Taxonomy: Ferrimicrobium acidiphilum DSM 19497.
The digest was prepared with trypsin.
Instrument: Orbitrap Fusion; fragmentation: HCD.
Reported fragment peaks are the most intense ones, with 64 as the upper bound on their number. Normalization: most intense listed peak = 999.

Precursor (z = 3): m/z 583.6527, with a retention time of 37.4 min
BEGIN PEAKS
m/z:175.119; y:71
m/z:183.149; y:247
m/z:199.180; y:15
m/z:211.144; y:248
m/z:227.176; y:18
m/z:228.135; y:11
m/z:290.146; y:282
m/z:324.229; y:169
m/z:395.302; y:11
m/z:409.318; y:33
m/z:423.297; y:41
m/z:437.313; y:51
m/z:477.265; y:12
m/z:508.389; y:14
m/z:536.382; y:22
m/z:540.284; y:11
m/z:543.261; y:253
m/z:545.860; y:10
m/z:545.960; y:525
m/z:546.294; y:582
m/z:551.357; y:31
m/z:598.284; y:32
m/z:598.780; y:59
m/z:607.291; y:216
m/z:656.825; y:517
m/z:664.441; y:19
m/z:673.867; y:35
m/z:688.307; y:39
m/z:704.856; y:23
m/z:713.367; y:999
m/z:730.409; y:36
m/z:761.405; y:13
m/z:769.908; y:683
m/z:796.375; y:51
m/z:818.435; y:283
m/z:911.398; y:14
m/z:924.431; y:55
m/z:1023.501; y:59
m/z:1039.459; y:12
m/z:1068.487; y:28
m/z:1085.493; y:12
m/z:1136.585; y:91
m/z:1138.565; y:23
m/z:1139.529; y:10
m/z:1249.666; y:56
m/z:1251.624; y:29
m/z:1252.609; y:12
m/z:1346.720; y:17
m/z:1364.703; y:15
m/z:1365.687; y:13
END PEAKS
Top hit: LPILVQPSGRPWDDR - 0.99
Modifications: none; Molecular formula: C79H125N23O22; Error: -0.4 ppm; Protein's organism: Ferrimicrobium acidiphilum; Observed mass: 1747.936 Da; Residues whose order the peaks leave open: P7-R10, P11-D13
Ion assignments:
BEGIN PEAKS
m/z:175.119; y:71; ann:y1
m/z:183.149; y:247; ann:a2
m/z:199.180; y:15; ann:int. IL-CO
m/z:211.144; y:248; ann:b2
m/z:227.176; y:18; ann:int. IL
m/z:228.135; y:11; ann:int. VQ
m/z:290.146; y:282; ann:y2
m/z:324.229; y:169; ann:b3
m/z:395.302; y:11; ann:n/a
m/z:409.318; y:33; ann:a4
m/z:423.297; y:41; ann:int. PILV
m/z:437.313; y:51; ann:b4
m/z:477.265; y:12; ann:n/a
m/z:508.389; y:14; ann:a5
m/z:536.382; y:22; ann:b5
m/z:540.284; y:11; ann:n/a
m/z:543.261; y:253; ann:y9++
m/z:545.860; y:10; ann:n/a
m/z:545.960; y:525; ann:y14+++
m/z:546.294; y:582; ann:y14+++ M+1
m/z:551.357; y:31; ann:int. PILVQ
m/z:598.284; y:32; ann:y10-H2O++
m/z:598.780; y:59; ann:y10-NH3++
m/z:607.291; y:216; ann:y10++
m/z:656.825; y:517; ann:y11++
m/z:664.441; y:19; ann:b6
m/z:673.867; y:35; ann:n/a
m/z:688.307; y:39; ann:y5
m/z:704.856; y:23; ann:y12-NH3++
m/z:713.367; y:999; ann:y12++
m/z:730.409; y:36; ann:b13++
m/z:761.405; y:13; ann:n/a
m/z:769.908; y:683; ann:y13++
m/z:796.375; y:51; ann:n/a
m/z:818.435; y:283; ann:y14++
m/z:911.398; y:14; ann:n/a
m/z:924.431; y:55; ann:n/a
m/z:1023.501; y:59; ann:n/a
m/z:1039.459; y:12; ann:n/a
m/z:1068.487; y:28; ann:y9-NH3
m/z:1085.493; y:12; ann:n/a
m/z:1136.585; y:91; ann:n/a
m/z:1138.565; y:23; ann:n/a
m/z:1139.529; y:10; ann:n/a
m/z:1249.666; y:56; ann:n/a
m/z:1251.624; y:29; ann:n/a
m/z:1252.609; y:12; ann:n/a
m/z:1346.720; y:17; ann:n/a
m/z:1364.703; y:15; ann:n/a
m/z:1365.687; y:13; ann:n/a
END PEAKS